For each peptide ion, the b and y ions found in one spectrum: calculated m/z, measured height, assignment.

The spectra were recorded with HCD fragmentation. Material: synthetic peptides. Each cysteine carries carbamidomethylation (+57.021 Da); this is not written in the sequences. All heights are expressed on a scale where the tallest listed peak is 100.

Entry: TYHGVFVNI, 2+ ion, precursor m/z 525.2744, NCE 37
132.102 37 y1
246.145 28 y2
402.177 61 b3
459.199 78 b4
558.267 100 b5
705.336 85 b6
804.404 16 b7
918.447 5 b8

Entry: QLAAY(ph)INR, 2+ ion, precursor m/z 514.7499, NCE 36
175.119 21 y1
242.150 7 b2
289.162 17 y2
313.187 4 b3
358.660 19 y5++
394.179 6 y6++
402.246 28 y3
627.254 1 b5
645.276 57 y4
716.313 66 y5
787.350 100 y6
900.434 8 y7

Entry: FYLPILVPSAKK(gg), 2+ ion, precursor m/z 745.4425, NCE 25
261.156 3 y1
311.139 62 b2
389.251 2 y2
424.223 23 b3
521.276 4 b4
533.835 70 y9++
547.320 2 y4
590.377 30 y10++
634.360 8 b5
644.373 83 y5
743.441 25 y6
747.444 11 b6
846.512 16 b7
856.525 22 y7
969.609 6 y8
1066.662 100 y9
1179.746 6 y10

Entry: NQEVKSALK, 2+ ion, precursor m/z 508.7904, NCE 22
147.113 40 y1
243.109 70 b2
260.197 11 y2
331.234 4 y3
372.151 25 b3
418.266 15 y4
451.769 33 y8++
471.220 21 b4
546.361 20 y5
645.429 32 y6
686.347 5 b6
757.384 8 b7
774.472 100 y7
870.468 29 b8

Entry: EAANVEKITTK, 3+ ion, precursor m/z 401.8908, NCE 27
147.113 18 y1
175.108 2 y3++
201.087 2 b2
248.160 12 y2
295.697 10 y5++
349.208 30 y3
360.219 13 y6++
409.753 51 y7++
462.292 26 y4
466.774 70 y8++
502.293 100 y9++
537.811 20 y10++
590.387 19 y5
719.430 33 y6
818.498 12 y7
932.541 3 y8

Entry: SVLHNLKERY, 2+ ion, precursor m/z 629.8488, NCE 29
182.081 2 y1
187.108 33 b2
300.192 5 b3
338.182 12 y2
411.727 3 y6++
437.251 18 b4
467.225 11 y3
480.257 100 y7++
536.799 86 y8++
539.312 14 b9++
551.294 11 b5
586.333 7 y9++
595.320 19 y4
664.378 6 b6
708.404 24 y5
792.473 1 b7
822.447 72 y6
921.515 2 b8
959.506 45 y7
1072.590 18 y8

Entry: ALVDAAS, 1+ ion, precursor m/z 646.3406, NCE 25
177.087 3 y2
185.128 11 b2
284.197 9 b3
363.151 13 y4
399.224 20 b4
462.219 11 y5
470.261 58 b5
541.298 100 b6

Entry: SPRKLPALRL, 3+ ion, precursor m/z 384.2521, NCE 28
132.102 4 y1
235.148 3 b4++
285.192 68 y5++
288.203 4 y2
291.690 42 b5++
340.216 5 b6++
341.193 3 b3
341.734 1 y6++
375.735 2 b7++
401.287 18 y3
469.288 40 b4
472.324 44 y4
483.832 1 y8++
532.359 8 y9++
569.377 100 y5
582.372 30 b5
682.461 2 y6

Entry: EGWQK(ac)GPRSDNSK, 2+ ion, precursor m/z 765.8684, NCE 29
147.113 15 y1
234.145 23 y2
348.188 37 y3
373.151 15 b3
463.215 6 y4
501.209 15 b4
515.767 4 y9++
550.247 8 y5
579.797 24 y10++
671.315 12 b5
672.836 39 y11++
701.347 40 y12++
706.348 3 y6
728.336 4 b6
803.401 32 y7
825.389 3 b7
860.422 100 y8
1030.528 56 y9
1158.586 25 y10
1183.549 32 b10
1297.592 11 b11
1384.624 10 b12

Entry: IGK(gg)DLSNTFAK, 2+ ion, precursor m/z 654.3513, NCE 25
147.113 12 y1
171.113 2 b2
218.150 14 y2
365.218 9 y3
413.251 40 b3
466.266 7 y4
472.246 1 b8++
528.278 19 b4
545.780 1 b9++
569.299 81 y9++
580.309 10 y5
581.299 2 b10++
597.809 100 y10++
641.362 17 b5
667.341 37 y6
728.394 5 b6
780.425 27 y7
842.437 3 b7
895.452 66 y8
943.484 5 b8
1090.553 8 b9
1137.590 5 y9
1161.590 10 b10
1194.611 15 y10